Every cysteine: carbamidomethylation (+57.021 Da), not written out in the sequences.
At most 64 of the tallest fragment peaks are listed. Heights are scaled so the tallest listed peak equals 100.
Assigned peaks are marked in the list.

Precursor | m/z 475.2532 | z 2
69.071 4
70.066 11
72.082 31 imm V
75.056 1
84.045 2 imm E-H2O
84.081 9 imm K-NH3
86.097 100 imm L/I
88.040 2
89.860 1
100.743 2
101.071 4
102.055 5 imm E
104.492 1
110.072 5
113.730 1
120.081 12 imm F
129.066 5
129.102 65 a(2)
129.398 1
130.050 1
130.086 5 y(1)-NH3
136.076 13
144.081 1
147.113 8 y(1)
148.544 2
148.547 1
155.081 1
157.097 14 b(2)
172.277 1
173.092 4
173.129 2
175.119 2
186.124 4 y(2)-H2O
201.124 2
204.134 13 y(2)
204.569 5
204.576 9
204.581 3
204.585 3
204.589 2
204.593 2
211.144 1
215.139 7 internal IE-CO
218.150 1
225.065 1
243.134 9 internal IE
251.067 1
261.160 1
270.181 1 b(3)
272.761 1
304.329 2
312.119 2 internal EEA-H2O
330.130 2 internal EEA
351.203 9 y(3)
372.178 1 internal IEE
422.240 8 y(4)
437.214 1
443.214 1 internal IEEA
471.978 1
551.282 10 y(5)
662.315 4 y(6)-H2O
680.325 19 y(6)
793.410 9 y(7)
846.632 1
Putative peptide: GVIEEAFGK - 0.99
Modifications: none; Theoretical neutral mass: 948.4916 Da; Precursor error: +0.2 ppm; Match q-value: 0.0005; Observed mass: 948.492 Da; Residues the ladder does not order: G1-V2

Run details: Proteolysis was carried out with trypsin. The experiment used Q Exactive as its mass spectrometer.